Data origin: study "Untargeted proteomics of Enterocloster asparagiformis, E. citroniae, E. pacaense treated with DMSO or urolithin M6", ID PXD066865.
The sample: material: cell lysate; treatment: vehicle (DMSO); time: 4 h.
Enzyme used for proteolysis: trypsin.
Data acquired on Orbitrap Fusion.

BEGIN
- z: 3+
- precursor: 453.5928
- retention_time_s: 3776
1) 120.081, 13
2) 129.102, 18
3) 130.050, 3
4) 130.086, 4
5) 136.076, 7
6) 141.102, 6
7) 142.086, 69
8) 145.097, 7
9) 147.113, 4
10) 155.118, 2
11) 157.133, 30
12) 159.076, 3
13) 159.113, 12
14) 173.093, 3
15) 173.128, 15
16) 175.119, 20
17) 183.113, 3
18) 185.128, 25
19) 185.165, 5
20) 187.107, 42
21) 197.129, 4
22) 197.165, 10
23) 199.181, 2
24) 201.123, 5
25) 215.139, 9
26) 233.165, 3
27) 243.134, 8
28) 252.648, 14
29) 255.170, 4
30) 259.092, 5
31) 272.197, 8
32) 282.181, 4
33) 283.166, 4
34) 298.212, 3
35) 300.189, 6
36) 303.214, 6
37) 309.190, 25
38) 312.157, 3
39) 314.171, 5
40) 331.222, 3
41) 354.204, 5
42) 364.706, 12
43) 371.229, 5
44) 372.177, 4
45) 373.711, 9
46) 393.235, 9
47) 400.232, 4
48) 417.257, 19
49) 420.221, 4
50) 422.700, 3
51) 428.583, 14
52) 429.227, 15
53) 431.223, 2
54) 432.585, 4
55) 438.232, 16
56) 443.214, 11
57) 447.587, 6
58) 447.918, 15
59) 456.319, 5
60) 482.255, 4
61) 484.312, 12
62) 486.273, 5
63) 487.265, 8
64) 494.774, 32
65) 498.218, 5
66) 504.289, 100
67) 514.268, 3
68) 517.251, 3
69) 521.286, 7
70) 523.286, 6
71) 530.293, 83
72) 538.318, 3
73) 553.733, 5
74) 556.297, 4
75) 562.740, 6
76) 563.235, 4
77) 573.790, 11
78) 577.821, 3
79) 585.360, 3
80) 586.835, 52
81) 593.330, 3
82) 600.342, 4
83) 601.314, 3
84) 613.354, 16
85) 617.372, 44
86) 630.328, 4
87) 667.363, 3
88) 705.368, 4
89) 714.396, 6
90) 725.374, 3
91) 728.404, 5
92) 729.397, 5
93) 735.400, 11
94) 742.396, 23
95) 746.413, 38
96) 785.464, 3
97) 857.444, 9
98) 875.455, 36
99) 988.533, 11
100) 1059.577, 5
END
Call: K[+58.0055]IALEELSNKR (prob. 0.75); or other (prob. 0.25)
Measured neutral mass: 1357.757 Da
Peaks accounted for: b2-NH3++ = 142.086; int(IA-CO) = 157.133; a1 = 159.113; int(LS-CO) = 173.128; y1 = 175.119; int(LS-H2O) = 183.113; int(IA) = 185.128; int(LS) = 201.123; int(LE-CO) = 215.139; int(LE) = 243.134; y4++ = 252.648; int(EE) = 259.092; a2 = 272.197; b2-H2O = 282.181; b2-NH3 = 283.166; int(IAL) = 298.212; b2 = 300.189; y2 = 303.214; y5++ = 309.190; int(ALE) = 314.171; b3-NH3 = 354.204; y6-H2O++ = 364.706; b3 = 371.229; int(LEE) = 372.177; y6++ = 373.711; y3-NH3 = 400.232; y3 = 417.257; y7-H2O++ = 429.227; y7++ = 438.232; int(ALEE) = 443.214; prec-H2O+++ = 447.587; prec-NH3+++ = 447.918; a4 = 456.319; b4 = 484.312; y4-H2O = 486.273; y4-NH3 = 487.265; y8++ = 494.774; y4 = 504.289; y9-H2O++ = 521.286; y9++ = 530.293; a5 = 585.360; y10++ = 586.835; y5-NH3 = 600.342; b5 = 613.354; y5 = 617.372; b6-NH3 = 725.374; y6-H2O = 728.404; b6 = 742.396; y6 = 746.413; y7-H2O = 857.444; y7 = 875.455; y8 = 988.533; y9 = 1059.577